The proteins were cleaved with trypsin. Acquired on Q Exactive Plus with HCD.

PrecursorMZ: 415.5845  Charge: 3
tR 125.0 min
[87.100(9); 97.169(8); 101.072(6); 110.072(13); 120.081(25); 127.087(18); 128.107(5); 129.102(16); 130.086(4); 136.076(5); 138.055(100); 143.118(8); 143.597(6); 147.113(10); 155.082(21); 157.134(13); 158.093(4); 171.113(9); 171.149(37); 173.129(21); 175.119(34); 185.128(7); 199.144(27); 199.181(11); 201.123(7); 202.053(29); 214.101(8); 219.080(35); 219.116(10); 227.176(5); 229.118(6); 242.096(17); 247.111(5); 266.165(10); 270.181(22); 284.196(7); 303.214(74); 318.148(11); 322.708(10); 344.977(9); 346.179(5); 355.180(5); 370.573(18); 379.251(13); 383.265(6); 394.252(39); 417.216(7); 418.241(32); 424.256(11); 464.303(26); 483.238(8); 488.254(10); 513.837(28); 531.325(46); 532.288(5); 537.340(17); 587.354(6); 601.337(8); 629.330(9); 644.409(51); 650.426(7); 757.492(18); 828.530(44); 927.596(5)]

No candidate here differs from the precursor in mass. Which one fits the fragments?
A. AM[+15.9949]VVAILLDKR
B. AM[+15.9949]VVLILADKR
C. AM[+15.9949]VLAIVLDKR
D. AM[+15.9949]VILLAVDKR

(A)

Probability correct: 99%
Fragment matches: 143.118 [internal VA-CO] | 143.597 [y2-NH3++] | 155.082 [b2-CH4SO+] | 157.134 [internal AI-CO] | 158.093 [y1-NH3+] | 171.113 [internal VA] | 171.149 [internal VV-CO] | 175.119 [y1+] | 185.128 [internal AI] | 199.144 [internal VV] | 199.181 [internal IL-CO] | 201.123 [internal LD-CO] | 219.080 [b2+] | 219.116 [internal M[+15.9949]V-CO] | 227.176 [internal IL] | 229.118 [internal LD] | 247.111 [internal M[+15.9949]V] | 266.165 [y4++] | 270.181 [internal VVA] | 284.196 [internal VAI] | 303.214 [y2+] | 318.148 [b3+] | 322.708 [y5++] | 346.179 [internal M[+15.9949]VV] | 379.251 [y6++] | 383.265 [internal VVAI] | 394.252 [parent-CH4SO+++] | 417.216 [b4+] | 418.241 [y3+] | 424.256 [b5-CH4SO+] | 464.303 [y8++] | 488.254 [b5+] | 513.837 [y9++] | 531.325 [y4+] | 537.340 [b6-CH4SO+] | 587.354 [y10++] | 601.337 [b6+] | 644.409 [y5+] | 650.426 [b7-CH4SO+] | 757.492 [y6+] | 828.530 [y7+] | 927.596 [y8+]